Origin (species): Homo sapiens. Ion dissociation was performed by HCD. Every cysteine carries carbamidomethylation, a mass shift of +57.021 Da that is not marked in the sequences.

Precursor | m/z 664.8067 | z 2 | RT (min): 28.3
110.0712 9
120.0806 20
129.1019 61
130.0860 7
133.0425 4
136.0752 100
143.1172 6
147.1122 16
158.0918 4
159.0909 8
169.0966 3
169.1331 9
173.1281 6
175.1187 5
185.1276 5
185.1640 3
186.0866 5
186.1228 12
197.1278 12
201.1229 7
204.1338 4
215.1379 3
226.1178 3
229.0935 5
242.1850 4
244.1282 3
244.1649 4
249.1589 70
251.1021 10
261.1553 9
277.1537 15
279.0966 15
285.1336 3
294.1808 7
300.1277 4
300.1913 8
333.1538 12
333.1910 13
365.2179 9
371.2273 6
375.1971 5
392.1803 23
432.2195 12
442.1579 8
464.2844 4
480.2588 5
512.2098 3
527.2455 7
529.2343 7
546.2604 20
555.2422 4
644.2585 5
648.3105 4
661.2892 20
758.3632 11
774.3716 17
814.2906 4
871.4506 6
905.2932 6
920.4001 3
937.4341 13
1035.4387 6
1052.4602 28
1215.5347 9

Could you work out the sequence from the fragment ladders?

With a charge of 2+, the precursor at m/z 664.8067 amounts to 1327.599 Da as a neutral molecule.

y ladder from the C-terminus, baseline water + proton = 19.018:
y1 147.1122: +128.0944 = K
y2 261.1553: +114.0431 = N
y3 375.1971: +114.0418 = N
y4 432.2195: +57.0224 = G
y5 546.2604: +114.0409 = N
y6 661.2892: +115.0288 = D
y7 774.3716: +113.0824 = L/I
y8 937.4341: +163.0625 = Y
y9 1052.4602: +115.0261 = D
y10 1215.5347: +163.0745 = Y
Remaining mass between the last y ion and MH+: 113.07 = L/I

b series, N-terminal residue first, counted from a proton (1.007):
b2 277.1537: +276.1464 = maybe L/I + Y; order not shown
b3 392.1803: +115.0266 = D
b4 555.2422: +163.0619 = Y

Match = IYDYLDNGNNK, mass (calc.) = 1327.604 Da. The ladders do not distinguish L from I.

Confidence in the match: 0.99
Peak assignments: y1-H2O = 129.1019 | y1-NH3 = 130.0860 | Y immonium = 136.0752 | y1 = 147.1122 | int(NN) = 229.0935 | y2-NH3 = 244.1282 | a2 = 249.1589 | int(YD-CO) = 251.1021 | y2 = 261.1553 | b2 = 277.1537 | int(YD) = 279.0966 | y3 = 375.1971 | b3 = 392.1803 | y4 = 432.2195 | int(YDY) = 442.1579 | a4 = 527.2455 | y5-NH3 = 529.2343 | y5 = 546.2604 | b4 = 555.2422 | y6-NH3 = 644.2585 | y6 = 661.2892 | y7 = 774.3716 | y8-NH3 = 920.4001 | y8 = 937.4341 | y9-NH3 = 1035.4387 | y9 = 1052.4602 | y10 = 1215.5347